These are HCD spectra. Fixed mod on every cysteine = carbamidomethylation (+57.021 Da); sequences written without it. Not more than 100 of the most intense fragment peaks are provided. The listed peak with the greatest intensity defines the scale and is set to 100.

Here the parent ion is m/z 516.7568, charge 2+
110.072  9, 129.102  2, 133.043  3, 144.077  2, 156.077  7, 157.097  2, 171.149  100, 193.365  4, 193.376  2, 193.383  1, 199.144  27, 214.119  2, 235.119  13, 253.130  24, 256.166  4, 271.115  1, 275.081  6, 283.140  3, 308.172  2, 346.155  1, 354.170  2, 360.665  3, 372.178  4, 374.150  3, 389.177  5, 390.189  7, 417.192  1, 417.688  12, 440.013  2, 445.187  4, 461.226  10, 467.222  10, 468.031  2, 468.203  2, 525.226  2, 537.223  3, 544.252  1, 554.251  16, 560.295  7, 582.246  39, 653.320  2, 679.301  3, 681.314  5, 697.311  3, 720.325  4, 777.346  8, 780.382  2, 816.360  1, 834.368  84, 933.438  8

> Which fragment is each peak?
110.072 (immonium H), 129.102 (internal VG-CO), 133.043 (immonium C(cam)), 156.077 (y1), 157.097 (internal VG), 171.149 (a2), 199.144 (b2), 214.119 (internal VGG), 235.119 (y2-H2O), 253.130 (y2), 256.166 (b3), 275.081 (internal GGC), 308.172 (internal VAH), 360.665 (y6²⁺), 372.178 (y3-H2O), 374.150 (internal VGGC), 389.177 (y7²⁺), 390.189 (y3), 417.688 (y8²⁺), 461.226 (y4), 467.222 (y9²⁺), 468.203 (internal CVAH), 560.295 (y5), 720.325 (y6), 777.346 (y7), 780.382 (b8), 834.368 (y8), 933.438 (y9)

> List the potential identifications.
VVGGCVAHPH [firm]